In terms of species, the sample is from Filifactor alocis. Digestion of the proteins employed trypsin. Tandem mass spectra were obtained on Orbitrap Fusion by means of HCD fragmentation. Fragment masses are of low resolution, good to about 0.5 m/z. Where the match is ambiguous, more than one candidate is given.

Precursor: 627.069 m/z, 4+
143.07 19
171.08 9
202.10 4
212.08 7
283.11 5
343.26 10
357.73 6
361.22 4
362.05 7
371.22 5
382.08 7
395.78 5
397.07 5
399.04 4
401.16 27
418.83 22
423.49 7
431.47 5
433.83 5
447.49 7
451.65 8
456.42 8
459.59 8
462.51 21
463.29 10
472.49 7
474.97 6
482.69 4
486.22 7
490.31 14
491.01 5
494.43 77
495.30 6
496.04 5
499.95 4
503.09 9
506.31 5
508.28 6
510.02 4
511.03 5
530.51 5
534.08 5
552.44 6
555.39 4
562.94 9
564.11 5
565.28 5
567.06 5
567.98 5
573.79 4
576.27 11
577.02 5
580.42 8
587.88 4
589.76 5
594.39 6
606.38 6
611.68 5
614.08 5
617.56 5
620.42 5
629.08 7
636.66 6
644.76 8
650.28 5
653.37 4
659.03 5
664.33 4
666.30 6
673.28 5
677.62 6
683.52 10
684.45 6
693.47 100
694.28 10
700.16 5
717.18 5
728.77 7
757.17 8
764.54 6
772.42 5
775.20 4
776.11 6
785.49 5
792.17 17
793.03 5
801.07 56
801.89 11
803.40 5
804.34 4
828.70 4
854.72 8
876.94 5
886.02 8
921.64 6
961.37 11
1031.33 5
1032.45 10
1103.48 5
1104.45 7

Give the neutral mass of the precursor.
Using (m/z − 1.00728) × 4, the mass is 2504.247 Da.

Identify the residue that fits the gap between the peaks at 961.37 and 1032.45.
Gap 71.08: alanine (A), residue mass 71.04.

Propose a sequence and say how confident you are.
GLYSNEAGIGSAPNAAASAHVSHPVK
Match probability: 99%

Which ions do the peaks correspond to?
343.26: y3
803.40: y7
961.37: y9
1032.45: y10
693.47: y14^2+
462.51: y14^3+
801.07: y17^2+
886.02: y19^2+
171.08: b2
664.33: b6
792.17: b8
143.07: a2
793.03: b8 M+1

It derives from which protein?
Amino acid carrier protein (agcS, D6GQT9), residues 270 to 295.